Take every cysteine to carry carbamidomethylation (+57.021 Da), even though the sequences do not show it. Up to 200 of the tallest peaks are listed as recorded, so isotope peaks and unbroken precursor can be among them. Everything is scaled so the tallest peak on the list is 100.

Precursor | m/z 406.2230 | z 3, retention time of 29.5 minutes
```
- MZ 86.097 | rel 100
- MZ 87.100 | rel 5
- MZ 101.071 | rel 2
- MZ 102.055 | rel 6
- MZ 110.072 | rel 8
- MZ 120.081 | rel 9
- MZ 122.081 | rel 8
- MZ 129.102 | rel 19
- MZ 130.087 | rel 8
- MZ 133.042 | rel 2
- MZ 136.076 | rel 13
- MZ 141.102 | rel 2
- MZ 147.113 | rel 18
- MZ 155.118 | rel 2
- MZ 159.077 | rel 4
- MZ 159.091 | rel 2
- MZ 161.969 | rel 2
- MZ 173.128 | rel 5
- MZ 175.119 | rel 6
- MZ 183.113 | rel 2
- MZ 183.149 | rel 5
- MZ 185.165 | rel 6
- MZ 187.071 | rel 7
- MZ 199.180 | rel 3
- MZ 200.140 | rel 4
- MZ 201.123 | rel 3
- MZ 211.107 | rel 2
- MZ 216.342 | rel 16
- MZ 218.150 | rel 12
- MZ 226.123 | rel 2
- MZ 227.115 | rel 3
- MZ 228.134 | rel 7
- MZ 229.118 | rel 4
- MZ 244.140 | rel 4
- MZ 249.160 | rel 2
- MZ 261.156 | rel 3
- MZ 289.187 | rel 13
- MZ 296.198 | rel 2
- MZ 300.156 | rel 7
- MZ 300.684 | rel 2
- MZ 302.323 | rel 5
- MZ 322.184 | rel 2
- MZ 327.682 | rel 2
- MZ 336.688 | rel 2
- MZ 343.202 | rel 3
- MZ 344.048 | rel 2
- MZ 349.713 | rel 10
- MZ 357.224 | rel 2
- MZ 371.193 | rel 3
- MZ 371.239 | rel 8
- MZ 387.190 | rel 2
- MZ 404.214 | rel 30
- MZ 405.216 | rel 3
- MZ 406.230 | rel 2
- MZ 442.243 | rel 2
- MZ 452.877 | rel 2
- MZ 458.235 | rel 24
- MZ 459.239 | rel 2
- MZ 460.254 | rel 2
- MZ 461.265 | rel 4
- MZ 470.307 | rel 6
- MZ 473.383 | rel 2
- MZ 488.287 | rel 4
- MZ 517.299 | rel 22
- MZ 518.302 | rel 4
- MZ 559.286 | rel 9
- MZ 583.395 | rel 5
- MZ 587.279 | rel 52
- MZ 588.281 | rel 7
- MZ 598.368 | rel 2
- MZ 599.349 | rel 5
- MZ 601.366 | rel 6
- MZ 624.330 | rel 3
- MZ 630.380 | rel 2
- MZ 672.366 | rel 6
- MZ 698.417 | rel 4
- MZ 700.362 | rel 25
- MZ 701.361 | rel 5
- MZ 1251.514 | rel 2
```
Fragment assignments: imm(L/I) = 86.10 | imm(L/I) isotope = 87.10 | imm(E) = 102.06 | y(1)-H2O = 129.10 | y(1)-NH3 = 130.09 | y(1) = 147.11 | int DA-CO = 159.08 | int DA = 187.07 | y(2)-H2O = 200.14 | y(2)-NH3 = 201.12 | y(2) = 218.15 | b(2)-NH3 = 227.12 | int ID = 229.12 | b(2) = 244.14 | y(3) = 289.19 | int IDA = 300.16 | int IDAA = 371.19 | y(4)-NH3 = 387.19 | y(4) = 404.21 | y(4) isotope = 405.22 | b(4) = 458.24 | b(4) isotope = 459.24 | y(5) = 517.30 | y(5) isotope = 518.30 | a(5) = 559.29 | b(5) = 587.28 | b(5) isotope = 588.28 | y(6) = 630.38 | a(6) = 672.37 | b(6) = 700.36 | b(6) isotope = 701.36
Putative IDs:
1. SRVDELIDAAK, near certain, 99%
Mods: none
Chemical formula: C51H89N15O19
Matched intensity: 68%
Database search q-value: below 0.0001
Measured neutral mass: 1215.647 Da
Order taken from the database: S1-R2, V3-D4

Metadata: Origin (species): Giardia duodenalis assemblage B. Protease: trypsin. Note that the data were acquired on Q Exactive HF with HCD fragmentation.